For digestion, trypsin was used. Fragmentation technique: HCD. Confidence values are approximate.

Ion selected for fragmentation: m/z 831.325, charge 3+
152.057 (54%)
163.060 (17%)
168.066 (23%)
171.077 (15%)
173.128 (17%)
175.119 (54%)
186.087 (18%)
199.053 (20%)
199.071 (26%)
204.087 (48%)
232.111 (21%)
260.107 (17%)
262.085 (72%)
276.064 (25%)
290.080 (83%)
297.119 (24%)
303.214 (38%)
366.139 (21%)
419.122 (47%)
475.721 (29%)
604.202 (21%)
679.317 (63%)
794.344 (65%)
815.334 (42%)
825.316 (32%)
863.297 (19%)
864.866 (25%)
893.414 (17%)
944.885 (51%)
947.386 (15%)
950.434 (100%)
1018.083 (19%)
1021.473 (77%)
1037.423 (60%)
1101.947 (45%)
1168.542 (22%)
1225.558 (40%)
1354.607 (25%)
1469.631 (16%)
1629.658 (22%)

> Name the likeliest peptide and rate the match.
{"C(+57.02)EEGQC(+57.02)VC(+57.02)DEGFAGVDC(+57.02)SEKR": 0.99}

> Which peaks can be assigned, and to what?
| m/z | ion |
|---|---|
| 175.12 | y1 |
| 186.09 | int. GQ |
| 232.11 | int. C(+57.02)V-CO |
| 260.11 | int. C(+57.02)V |
| 262.09 | a2 |
| 276.06 | int. C(+57.02)D |
| 290.08 | b2 |
| 303.21 | y2 |
| 419.12 | b3 |
| 475.72 | y8(2+) |
| 604.20 | b5 |
| 679.32 | y5 |
| 794.34 | y6 |
| 815.33 | y14(2+) |
| 825.32 | precursor-H2O(3+) |
| 863.30 | b7 |
| 864.87 | y15(2+) |
| 893.41 | y7 |
| 944.89 | y16(2+) |
| 950.43 | y8 |
| 1021.47 | y9 |
| 1037.42 | y18(2+) |
| 1101.95 | y19(2+) |
| 1168.54 | y10 |
| 1225.56 | y11 |
| 1354.61 | y12 |
| 1469.63 | y13 |
| 1629.66 | y14 |

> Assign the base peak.
m/z 950.434 is identified as y8, representing the last 8 residues (GVDCSEKR), charge 1+.

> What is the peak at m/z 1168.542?
The peak at m/z 1168.542 comes from y10, that is, the last 10 residues (FAGVDCSEKR), charge 1+.

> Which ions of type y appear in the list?
y1, y2, y5, y6, y7, y8, y9, y10, y11, y12, y13, y14, y15, y16, y18 and y19.

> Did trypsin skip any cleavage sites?
Cleavage did not occur after K20; the total is 1.